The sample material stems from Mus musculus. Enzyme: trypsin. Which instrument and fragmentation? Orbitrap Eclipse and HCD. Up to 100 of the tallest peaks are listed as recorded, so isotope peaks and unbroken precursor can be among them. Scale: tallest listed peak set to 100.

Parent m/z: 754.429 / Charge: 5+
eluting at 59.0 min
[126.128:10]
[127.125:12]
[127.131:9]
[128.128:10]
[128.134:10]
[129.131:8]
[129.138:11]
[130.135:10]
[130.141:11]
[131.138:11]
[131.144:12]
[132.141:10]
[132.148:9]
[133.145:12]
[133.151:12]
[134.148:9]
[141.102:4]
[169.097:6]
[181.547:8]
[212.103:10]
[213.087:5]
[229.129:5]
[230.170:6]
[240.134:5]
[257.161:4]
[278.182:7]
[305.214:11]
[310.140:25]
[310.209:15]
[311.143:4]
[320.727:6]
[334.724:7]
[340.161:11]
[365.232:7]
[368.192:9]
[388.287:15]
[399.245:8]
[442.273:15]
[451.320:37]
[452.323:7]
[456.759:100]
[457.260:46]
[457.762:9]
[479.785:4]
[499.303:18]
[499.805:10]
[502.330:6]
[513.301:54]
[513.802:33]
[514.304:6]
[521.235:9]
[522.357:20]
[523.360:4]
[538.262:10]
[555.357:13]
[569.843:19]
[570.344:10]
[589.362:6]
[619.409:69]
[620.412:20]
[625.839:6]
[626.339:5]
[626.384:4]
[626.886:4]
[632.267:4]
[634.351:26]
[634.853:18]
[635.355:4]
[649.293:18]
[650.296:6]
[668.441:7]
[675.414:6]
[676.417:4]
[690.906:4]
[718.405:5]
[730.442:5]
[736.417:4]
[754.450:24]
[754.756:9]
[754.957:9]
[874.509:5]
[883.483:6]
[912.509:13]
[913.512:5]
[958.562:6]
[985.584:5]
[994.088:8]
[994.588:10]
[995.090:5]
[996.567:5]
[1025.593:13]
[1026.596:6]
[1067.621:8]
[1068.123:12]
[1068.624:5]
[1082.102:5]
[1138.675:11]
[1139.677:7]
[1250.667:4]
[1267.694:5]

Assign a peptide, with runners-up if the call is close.
[+304.2071]-HLIEDLIIESSK[+304.2071]FPAAQPPDPNQPAK[+304.2071] (very strong, 99%)

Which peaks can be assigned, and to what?
126.128 (reporter ion) | 127.125 (reporter ion) | 127.131 (reporter ion) | 128.128 (reporter ion) | 128.134 (reporter ion) | 129.131 (reporter ion) | 129.138 (reporter ion) | 130.135 (reporter ion) | 130.141 (reporter ion) | 131.138 (reporter ion) | 131.144 (reporter ion) | 132.141 (reporter ion) | 132.148 (reporter ion) | 133.145 (reporter ion) | 133.151 (reporter ion) | 134.148 (reporter ion) | 141.102 (int(PA-CO)) | 169.097 (int(PA)) | 212.103 (int(PN)) | 213.087 (int(PD)) | 240.134 (int(PAA)) | 278.182 (b(2)++) | 305.214 (whole tag) | 310.140 (int(PPD)) | 310.209 (y(3)++) | 311.143 (int(PPD) iso1) | 334.724 (b(3)++) | 340.161 (int(PNQ)) | 368.192 (int(PAAQ)) | 399.245 (b(4)++) | 442.273 (b(1)) | 451.320 (y(1)) | 452.323 (y(1) iso1) | 456.759 (b(5)++) | 457.260 (b(5)++ iso1) | 457.762 (b(5)++ iso2) | 479.785 (y(6)++) | 513.301 (b(6)++) | 513.802 (b(6)++ iso1) | 514.304 (b(6)++ iso2) | 521.235 (int(PPDPN)) | 522.357 (y(2)) | 523.360 (y(2) iso1) | 555.357 (b(2)) | 569.843 (b(7)++) | 570.344 (b(7)++ iso1) | 619.409 (y(3)) | 620.412 (y(3) iso1) | 625.839 (y(9)-NH3++) | 626.339 (y(9)-NH3++ iso1) | 626.384 (b(8)++) | 626.886 (b(8)++ iso1) | 634.351 (y(9)++) | 634.853 (y(9)++ iso1) | 635.355 (y(9)++ iso2) | 649.293 (int(PPDPNQ)) | 650.296 (int(PPDPNQ) iso1) | 668.441 (b(3)) | 690.906 (b(9)++) | 730.442 (y(4)-NH3) | 736.417 (int(ESSK[+304.2071])) | 912.509 (b(5)) | 913.512 (b(5) iso1) | 958.562 (y(6)) | 985.584 (b(12)-NH3++) | 994.088 (b(12)++) | 994.588 (b(12)++ iso1) | 995.090 (b(12)++ iso2) | 1025.593 (b(6)) | 1026.596 (b(6) iso1) | 1067.621 (b(13)++) | 1068.123 (b(13)++ iso1) | 1068.624 (b(13)++ iso2) | 1138.675 (b(7)) | 1139.677 (b(7) iso1) | 1250.667 (y(9)-NH3) | 1267.694 (y(9))

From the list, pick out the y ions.
y1, y2, y3, y6 and y9.

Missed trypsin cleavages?
1 altogether: after K12.